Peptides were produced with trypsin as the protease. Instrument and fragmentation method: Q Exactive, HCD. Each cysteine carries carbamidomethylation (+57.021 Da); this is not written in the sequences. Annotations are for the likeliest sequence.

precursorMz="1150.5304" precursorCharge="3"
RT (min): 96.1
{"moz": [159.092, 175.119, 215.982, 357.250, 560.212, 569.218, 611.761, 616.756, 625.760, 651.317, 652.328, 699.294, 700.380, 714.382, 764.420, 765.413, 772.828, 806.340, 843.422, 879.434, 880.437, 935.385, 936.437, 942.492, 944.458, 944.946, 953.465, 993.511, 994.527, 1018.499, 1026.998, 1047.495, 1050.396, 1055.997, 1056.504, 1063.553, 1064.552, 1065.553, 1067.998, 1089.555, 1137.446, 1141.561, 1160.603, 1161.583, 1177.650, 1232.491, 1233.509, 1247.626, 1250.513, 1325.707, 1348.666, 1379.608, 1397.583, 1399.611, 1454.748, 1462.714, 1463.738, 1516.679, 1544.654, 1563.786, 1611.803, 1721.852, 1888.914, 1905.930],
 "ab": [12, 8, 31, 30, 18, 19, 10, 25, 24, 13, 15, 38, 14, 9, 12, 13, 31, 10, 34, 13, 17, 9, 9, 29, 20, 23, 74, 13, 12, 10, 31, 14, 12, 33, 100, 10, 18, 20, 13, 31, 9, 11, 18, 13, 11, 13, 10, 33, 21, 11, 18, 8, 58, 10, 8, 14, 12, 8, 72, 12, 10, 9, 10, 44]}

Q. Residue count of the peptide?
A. 31 amino acid residues.

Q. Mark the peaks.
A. 357.250 is y3 +PLK; 714.382 is y6 +QND; 843.422 is y7 +E; 942.492 is y8 +V; 1089.555 is y9 +F; 1160.603 is y10 +A; 1247.626 is y11 +S; 1348.666 is y12 +T; 1462.714 is y13 +N; 1563.786 is y14 +T; 1721.852 is y16 +GT; 1905.930 is y18 +PS; 953.465 is y18²⁺; 1026.998 is y19²⁺ +F; 1050.396 is b9; 569.218 is b10²⁺ +S; 1250.513 is b11 +L; 625.760 is b11²⁺; 1397.583 is b12 +F; 699.294 is b12²⁺; 1544.654 is b13 +F; 772.828 is b13²⁺; 1888.914 is y18-NH3; 944.458 is y18-H2O²⁺; 944.946 is y18-NH3²⁺; 1018.499 is y19-NH3²⁺; 560.212 is b10-H2O²⁺; 1232.491 is b11-H2O; 616.756 is b11-H2O²⁺

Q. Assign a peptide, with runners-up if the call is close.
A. MHHDDGLEDSLFFPSGTTNTSAFVEQNDPLK - confident

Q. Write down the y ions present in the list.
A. y3, y6, y7, y8, y9, y10, y11, y12, y13, y14, y16, y18 and y19.

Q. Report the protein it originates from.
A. Microtubule associated protein 4 (MAP4, A0ABI0NJ87), residues 143 to 173.